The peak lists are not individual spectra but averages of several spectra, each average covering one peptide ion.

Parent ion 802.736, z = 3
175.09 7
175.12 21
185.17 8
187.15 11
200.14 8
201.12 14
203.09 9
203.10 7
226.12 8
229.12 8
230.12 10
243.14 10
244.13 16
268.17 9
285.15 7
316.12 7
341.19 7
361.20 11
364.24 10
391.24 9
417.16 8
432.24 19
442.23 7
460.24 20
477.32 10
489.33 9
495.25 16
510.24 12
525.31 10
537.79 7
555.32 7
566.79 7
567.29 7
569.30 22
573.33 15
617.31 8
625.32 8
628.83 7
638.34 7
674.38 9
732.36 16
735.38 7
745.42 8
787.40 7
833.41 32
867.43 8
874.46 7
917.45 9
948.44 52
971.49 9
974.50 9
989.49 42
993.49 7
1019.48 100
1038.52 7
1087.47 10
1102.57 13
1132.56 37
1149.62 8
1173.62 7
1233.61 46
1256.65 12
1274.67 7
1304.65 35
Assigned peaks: 175.12: y1; 201.12: internal DI-CO; 203.10: b2; 229.12: internal DI; 243.14: internal EL; 285.15: y4²⁺; 316.12: internal AED; 361.20: y2; 417.16: internal TAED; 432.24: y3; 442.23: b4-H2O; 460.24: b4; 495.25: b9²⁺; 510.24: y8²⁺; 555.32: b5-H2O; 566.79: y9²⁺; 567.29: y9²⁺ isotope; 569.30: y4; 573.33: b5; 617.31: y10²⁺; 628.83: b12-H2O²⁺; 674.38: b6; 732.36: y5; 735.38: y19³⁺; 745.42: b7; 833.41: y6; 874.46: b8; 917.45: y16²⁺; 948.44: y7; 989.49: b9; 1019.48: y8; 1038.52: y18²⁺; 1102.57: b10; 1132.56: y9; 1173.62: b11; 1233.61: y10; 1256.65: b12-H2O; 1274.67: b12; 1304.65: y11
Candidate sequences:
#1 TTKELTAEDIATIADTYHAWR: very strong, 99%
Mods: none; Elemental formula: C106H164N28O36; Share of listed intensity explained: 76%

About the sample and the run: In terms of species, the sample is from Escherichia coli. How were the ions fragmented? By HCD.